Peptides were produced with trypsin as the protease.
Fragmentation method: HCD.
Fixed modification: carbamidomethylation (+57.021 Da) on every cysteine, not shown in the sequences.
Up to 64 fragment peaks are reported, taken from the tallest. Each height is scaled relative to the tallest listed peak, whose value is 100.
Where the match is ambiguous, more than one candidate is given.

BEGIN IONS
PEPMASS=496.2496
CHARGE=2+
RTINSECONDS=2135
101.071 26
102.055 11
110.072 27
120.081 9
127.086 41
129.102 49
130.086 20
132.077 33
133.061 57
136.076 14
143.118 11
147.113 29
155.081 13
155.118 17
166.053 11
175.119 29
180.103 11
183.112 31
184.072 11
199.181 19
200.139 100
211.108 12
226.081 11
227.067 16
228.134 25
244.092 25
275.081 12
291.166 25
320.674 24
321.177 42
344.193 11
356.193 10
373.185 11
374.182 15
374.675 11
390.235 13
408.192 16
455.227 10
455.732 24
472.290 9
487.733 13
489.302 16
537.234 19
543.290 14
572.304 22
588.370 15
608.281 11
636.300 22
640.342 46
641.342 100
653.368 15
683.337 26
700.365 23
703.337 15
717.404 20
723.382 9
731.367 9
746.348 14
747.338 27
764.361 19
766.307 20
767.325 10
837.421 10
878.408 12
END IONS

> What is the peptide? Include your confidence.
#1 NLQVENM(+15.99)K (almost certain)

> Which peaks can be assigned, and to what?
101.07 immonium Q
102.06 immonium E
129.10 y1-H2O
130.09 y1-NH3
147.11 y1
200.14 a2
211.11 b2-NH3
228.13 b2
344.19 y3-CH4SO
356.19 b3
408.19 y3
487.73 prec-NH3²⁺
537.23 y4
572.30 y5-CH4SO
636.30 y5
700.37 y6-CH4SO
746.35 y6-H2O
747.34 y6-NH3
764.36 y6

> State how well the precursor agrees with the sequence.
The m/z should be 496.2475 in theory, so the error is +4.2 ppm.

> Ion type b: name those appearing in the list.
b2 and b3.

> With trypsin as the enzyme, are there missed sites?
Count: 0.